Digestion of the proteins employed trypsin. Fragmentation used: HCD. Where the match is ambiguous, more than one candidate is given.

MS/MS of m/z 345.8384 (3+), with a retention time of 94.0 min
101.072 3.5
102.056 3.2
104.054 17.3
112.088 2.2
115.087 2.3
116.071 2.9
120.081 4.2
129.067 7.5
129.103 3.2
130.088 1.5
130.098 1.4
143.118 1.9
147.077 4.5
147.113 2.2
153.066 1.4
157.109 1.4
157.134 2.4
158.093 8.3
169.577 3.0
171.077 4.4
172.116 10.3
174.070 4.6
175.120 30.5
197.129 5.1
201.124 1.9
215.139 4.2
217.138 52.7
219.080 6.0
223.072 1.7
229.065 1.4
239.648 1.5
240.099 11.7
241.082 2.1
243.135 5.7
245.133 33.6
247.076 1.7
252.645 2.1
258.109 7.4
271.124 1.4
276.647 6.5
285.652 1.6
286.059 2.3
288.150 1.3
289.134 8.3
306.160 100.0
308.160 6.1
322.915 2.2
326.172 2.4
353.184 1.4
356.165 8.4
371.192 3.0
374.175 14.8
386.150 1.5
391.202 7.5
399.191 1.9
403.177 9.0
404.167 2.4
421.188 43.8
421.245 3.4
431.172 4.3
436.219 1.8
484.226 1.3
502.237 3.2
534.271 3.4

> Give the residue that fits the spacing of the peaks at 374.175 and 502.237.
The gap comes to 128.062. The residue that fits is glutamine (Q), residue mass 128.059.

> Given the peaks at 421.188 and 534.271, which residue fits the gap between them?
The spacing comes out at 113.083. That corresponds to leucine or isoleucine (L/I), residue mass 113.084.

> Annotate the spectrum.
mz,ion
175.120,y1
306.160,y2
421.188,y3
534.271,y4
245.133,b2
374.175,b3
502.237,b4
157.109,y1-H2O
158.093,y1-NH3
288.150,y2-H2O
289.134,y2-NH3
403.177,y3-H2O
356.165,b3-H2O
484.226,b4-H2O
217.138,a2
215.139,internal LE-CO
219.080,internal DM-CO
240.099,internal EQ-H2O
243.135,internal LE
247.076,internal DM
258.109,internal EQ
353.184,internal LEQ-H2O
371.192,internal LEQ
101.072,Imm-Q
102.056,Imm-E
104.054,Imm-M
112.088,Imm-R-NH3

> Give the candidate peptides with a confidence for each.
MLEQLDMR (almost certain)

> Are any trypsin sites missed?
Zero.

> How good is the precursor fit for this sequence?
Theory gives m/z 345.8369; the error is then +4.3 ppm.

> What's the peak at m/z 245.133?
m/z 245.133 = b2; the first 2 residues (ML), charge 1+.